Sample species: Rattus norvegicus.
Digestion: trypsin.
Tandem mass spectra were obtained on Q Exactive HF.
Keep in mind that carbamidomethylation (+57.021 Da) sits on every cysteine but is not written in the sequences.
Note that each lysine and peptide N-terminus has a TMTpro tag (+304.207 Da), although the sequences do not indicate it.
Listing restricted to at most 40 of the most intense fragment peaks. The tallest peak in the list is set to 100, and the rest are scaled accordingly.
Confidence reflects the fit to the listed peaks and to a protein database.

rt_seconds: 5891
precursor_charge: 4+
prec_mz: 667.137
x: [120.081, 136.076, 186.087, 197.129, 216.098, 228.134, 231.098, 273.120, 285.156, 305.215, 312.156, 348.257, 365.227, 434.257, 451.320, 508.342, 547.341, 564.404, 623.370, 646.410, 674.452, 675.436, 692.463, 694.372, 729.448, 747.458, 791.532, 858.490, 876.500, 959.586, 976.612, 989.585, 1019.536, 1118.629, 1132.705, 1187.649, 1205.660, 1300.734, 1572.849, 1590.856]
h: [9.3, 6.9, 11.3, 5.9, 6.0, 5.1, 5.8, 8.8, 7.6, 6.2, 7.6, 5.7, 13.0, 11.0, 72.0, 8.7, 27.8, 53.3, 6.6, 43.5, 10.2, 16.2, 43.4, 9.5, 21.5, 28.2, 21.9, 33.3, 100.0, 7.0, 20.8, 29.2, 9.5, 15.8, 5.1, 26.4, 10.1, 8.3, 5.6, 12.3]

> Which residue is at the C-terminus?
K, lysine.

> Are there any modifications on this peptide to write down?
No, none to report.

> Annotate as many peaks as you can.
y1 +K (451.320); y2 +L (564.404); y3 +Q (692.463); y4 +V (791.532); y6 +GQ (976.612); y8 +GV (1132.705); b1 +E (434.257); b2 +I (547.341); b3 +V (646.410); b4 +T (747.458); b5 +E (876.500); b6 +I (989.585); b7 +E (1118.629); b8 +S (1205.660); b12 (1590.856); y3-H2O (674.452); y3-NH3 (675.436); y6-NH3 (959.586); b4-H2O (729.448); b5-H2O (858.490); b8-H2O (1187.649); b9-H2O (1300.734); b12-H2O (1572.849); internal QG (186.087); internal SQ (216.098); internal QV (228.134); internal TE (231.098); internal SQG (273.120); internal QGV (285.156); cleaved tag (305.215)

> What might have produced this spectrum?
- EIVTEIESISQGVGQVQLK (99%)

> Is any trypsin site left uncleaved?
No site was missed.

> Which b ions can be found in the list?
b1, b2, b3, b4, b5, b6, b7, b8 and b12.

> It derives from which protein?
protein-serine/threonine phosphatase (Ssh2, A0ABK0L091), residues 778 to 796.